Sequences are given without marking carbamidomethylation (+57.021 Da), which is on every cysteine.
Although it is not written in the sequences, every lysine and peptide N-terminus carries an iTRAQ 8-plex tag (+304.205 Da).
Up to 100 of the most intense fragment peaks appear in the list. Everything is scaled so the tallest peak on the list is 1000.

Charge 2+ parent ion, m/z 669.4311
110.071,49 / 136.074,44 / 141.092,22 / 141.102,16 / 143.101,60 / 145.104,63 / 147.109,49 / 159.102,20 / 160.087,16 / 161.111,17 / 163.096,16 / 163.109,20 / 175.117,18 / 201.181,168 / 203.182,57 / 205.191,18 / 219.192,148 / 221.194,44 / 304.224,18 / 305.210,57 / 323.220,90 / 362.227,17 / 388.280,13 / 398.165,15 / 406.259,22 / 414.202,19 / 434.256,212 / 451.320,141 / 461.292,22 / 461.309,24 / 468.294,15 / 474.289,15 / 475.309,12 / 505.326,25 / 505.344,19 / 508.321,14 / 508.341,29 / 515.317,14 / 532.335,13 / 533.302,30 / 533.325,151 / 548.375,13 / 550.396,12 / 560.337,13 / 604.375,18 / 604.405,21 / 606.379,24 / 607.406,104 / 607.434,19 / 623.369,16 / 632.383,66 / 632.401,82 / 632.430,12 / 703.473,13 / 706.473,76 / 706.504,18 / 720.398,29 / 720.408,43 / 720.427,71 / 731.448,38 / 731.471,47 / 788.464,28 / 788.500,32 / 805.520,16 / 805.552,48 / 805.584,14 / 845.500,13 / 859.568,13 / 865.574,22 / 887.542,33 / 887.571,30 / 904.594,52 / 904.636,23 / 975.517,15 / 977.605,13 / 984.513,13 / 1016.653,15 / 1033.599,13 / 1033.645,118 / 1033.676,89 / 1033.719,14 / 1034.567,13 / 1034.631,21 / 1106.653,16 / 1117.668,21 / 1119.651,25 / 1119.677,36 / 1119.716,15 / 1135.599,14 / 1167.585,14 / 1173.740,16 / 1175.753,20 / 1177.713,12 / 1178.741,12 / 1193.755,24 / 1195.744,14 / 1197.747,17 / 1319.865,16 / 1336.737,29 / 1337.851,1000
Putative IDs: {"EVVVGVK": "99%"}
Modified residues: only the fixed ones | Calculated mass: 1336.8540 Da | Precursor mass error: -4.7 ppm | Neutral mass: 1336.848 Da | Order not fixed by the main ion series: none
Peak labels:
434.256: b1
533.325: b2
451.320: y1
607.406: y3
632.401: b3
706.473: y4
805.552: y5
731.471: b4
887.542: b6
887.571: y6-NH3
505.326: a2
406.259: a1
604.405: a3
515.317: b2-H2O
550.396: y2

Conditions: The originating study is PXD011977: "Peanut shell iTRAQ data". The sample under study is from Arachis hypogaea. The sample: run type: fraction series; material: shell; extract: high-pH reversed-phase peptide fraction; itraq channels: mixed treatment conditions. Peptides were generated by digestion with trypsin. Spectrometer: TripleTOF 5600.